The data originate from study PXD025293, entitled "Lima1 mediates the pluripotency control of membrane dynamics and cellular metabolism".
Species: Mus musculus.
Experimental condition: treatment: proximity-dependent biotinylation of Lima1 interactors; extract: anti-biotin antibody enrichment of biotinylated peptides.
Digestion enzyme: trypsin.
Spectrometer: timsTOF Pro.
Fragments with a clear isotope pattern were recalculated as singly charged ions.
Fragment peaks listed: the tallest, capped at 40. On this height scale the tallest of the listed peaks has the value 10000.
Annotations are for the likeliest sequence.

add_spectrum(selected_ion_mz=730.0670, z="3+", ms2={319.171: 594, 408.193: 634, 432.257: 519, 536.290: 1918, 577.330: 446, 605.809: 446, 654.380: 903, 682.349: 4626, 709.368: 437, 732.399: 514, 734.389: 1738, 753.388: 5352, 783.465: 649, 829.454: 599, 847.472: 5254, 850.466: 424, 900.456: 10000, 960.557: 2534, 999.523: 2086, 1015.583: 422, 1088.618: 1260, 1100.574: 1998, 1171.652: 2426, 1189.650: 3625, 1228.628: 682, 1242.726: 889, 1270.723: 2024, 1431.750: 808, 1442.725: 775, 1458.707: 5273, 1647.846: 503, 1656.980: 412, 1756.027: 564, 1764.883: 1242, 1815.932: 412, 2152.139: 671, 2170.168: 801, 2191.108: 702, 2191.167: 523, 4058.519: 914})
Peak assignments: 319.171 (y3), 432.257 (y4), 682.349 (y6), 753.388 (y7), 900.456 (y8), 999.523 (y9), 1100.574 (y10), 1228.628 (y11), 536.290 (b4), 734.389 (b6), 847.472 (b7), 960.557 (b8), 1088.618 (b9), 605.809 (y11-H2O^2), 1171.652 (b10-H2O), 1270.723 (b11-H2O), 408.193 (int(M[Oxidation]LF)), 654.380 (int(PTLLQT))
Rank 1: KM[Oxidation]LFPTLLQTVFASYLGSR
How sure: near certain, 99%
Calculated mass: 2187.1762 Da; Share of listed intensity explained: 68%; Bonds covered: 11 of 18; From protein: Transmembrane protein 126A (Tmem126a, Q9D8Y1); Precursor neutral mass: 2187.179 Da; Stretches of unproven order: K1-F4, P5-T6, S14-Y15, G17-R19